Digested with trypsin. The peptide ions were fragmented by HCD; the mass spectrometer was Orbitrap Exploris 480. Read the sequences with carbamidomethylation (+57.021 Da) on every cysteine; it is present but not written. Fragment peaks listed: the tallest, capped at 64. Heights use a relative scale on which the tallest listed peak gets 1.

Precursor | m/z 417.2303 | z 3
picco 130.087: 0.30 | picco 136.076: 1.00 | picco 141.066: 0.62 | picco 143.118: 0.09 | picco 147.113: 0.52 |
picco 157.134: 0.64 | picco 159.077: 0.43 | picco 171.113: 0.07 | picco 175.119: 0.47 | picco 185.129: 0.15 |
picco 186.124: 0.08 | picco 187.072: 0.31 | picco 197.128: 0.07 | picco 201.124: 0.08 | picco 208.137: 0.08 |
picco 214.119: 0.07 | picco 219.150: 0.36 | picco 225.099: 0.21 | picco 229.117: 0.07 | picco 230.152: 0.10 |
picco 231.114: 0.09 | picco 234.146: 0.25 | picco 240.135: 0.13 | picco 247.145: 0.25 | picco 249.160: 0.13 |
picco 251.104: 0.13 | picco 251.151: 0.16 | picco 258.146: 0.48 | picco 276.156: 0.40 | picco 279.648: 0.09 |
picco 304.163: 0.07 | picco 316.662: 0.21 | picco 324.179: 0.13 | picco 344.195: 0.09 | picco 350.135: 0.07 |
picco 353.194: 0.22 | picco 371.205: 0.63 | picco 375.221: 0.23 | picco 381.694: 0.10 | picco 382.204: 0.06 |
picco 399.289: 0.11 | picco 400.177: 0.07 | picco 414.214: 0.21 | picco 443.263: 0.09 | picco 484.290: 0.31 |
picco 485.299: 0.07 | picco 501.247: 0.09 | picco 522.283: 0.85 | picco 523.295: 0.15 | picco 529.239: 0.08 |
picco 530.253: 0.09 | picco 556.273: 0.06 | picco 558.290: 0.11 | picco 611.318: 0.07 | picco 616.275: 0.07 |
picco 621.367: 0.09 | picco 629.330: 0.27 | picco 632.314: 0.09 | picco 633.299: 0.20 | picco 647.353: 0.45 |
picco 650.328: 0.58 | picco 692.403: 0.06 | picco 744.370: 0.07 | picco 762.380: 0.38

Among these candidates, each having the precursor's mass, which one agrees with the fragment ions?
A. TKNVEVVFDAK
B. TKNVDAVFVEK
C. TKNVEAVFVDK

B

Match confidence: confident, 99%
Annotated peaks: y1-NH3+ (130.087) | y1+ (147.113) | b2+ (230.152) | y2-H2O+ (258.146) | y2+ (276.156) | b5++ (279.648) | b3+ (344.195) | y3+ (375.221) | b4+ (443.263) | b5+ (558.290) | b6-H2O+ (611.318) | y5+ (621.367) | b6+ (629.330) | y6+ (692.403)